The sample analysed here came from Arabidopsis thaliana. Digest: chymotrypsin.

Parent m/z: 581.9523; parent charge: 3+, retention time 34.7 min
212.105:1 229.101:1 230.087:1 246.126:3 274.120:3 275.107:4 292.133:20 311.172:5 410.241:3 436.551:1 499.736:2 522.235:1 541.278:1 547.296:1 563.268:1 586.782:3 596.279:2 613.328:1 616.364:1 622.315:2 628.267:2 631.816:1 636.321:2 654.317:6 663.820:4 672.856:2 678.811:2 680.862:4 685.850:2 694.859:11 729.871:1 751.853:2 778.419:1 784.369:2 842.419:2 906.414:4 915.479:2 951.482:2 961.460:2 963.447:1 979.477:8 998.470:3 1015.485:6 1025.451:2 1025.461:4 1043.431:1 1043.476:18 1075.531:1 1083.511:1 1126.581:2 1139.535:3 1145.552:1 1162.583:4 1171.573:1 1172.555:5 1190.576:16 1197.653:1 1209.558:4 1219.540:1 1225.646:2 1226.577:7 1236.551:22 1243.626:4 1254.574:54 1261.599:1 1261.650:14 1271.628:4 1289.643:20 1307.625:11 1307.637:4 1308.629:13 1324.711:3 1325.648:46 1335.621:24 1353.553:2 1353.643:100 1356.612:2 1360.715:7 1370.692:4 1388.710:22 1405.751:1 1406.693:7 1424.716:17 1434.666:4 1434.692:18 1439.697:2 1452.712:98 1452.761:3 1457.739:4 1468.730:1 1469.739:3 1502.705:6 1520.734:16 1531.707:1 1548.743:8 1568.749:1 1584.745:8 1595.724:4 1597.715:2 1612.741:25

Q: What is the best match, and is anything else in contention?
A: QLM[Oxidation]RVM[Oxidation]DHPNVVC[Carbamidomethyl]L
Probability correct: 99%
Could also be: none

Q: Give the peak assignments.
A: 292.133 [y2+] | 1502.705 [y12+] | 751.853 [y12++] | 906.414 [b7+] | 1043.476 [b8+] | 1254.574 [b10+] | 1353.643 [b11+] | 1452.712 [b12+] | 1612.741 [b13+] | 274.120 [y2-H2O+] | 842.419 [b7-CH4SO+] | 979.477 [b8-CH4SO+] | 1025.461 [b8-H2O+] | 1190.576 [b10-CH4SO+] | 1289.643 [b11-CH4SO+] | 1335.621 [b11-H2O+] | 1388.710 [b12-CH4SO+] | 1434.692 [b12-H2O+] | 1548.743 [b13-CH4SO+] | 1595.724 [b13-NH3+] | 1015.485 [a8+] | 1226.577 [a10+] | 1325.648 [a11+] | 1424.716 [a12+] | 1584.745 [a13+] | 212.105 [int(PN)] | 311.172 [int(PNV)] | 410.241 [int(PNVV)]